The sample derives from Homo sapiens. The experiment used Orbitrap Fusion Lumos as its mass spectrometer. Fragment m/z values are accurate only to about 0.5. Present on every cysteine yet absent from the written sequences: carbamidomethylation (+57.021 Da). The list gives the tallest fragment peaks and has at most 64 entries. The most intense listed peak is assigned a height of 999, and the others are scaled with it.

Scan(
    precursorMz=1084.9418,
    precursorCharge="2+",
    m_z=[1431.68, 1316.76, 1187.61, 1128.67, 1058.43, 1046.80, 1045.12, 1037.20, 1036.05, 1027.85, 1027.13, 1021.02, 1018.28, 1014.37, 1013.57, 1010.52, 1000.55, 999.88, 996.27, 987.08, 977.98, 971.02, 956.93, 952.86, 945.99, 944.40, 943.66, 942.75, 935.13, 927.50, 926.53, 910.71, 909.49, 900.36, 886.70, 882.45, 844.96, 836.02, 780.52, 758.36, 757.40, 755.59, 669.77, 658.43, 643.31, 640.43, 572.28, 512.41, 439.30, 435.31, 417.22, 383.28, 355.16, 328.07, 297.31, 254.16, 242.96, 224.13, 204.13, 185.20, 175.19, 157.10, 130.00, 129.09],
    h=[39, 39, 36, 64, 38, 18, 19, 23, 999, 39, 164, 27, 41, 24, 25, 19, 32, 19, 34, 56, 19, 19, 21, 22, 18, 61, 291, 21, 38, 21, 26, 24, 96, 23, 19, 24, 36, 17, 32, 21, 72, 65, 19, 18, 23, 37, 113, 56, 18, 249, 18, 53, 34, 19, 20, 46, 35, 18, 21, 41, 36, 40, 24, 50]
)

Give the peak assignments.
175.19 [y1 +R] | 435.31 [y3 +PY] | 572.28 [y4 +H] | 643.31 [y5 +A] | 757.40 [y6 +N] | 943.66 [y8 +GE] | 1058.43 [y9 +D] | 1187.61 [y10 +E] | 1316.76 [y11 +E] | 1431.68 [y12 +D] | 780.52 [y13++ +K] | 844.96 [y14++ +E] | 909.49 [y15++ +E] | 185.20 [b2 +AL] | 926.53 [y8-NH3] | 1000.55 [y17-H3PO4++] | 254.16 [b3-H3PO4] | 383.28 [b4-H3PO4] | 512.41 [b5-H3PO4] | 640.43 [b6-H3PO4] | 1013.57 [b9-H3PO4] | 1128.67 [b10-H3PO4] | 1036.05 [prec-H3PO4++] | 758.36 [y6 isotope]

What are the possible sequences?
ALS[Phospho]EEKDEEDGENAHPYR (confidence 0.99)

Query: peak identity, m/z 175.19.
The peak at m/z 175.19 belongs to y1, i.e. the last residue (R), charge 1+.

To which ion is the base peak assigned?
m/z 1036.05 is labelled prec-H3PO4++, which refers to the whole peptide after loss of phosphoric acid.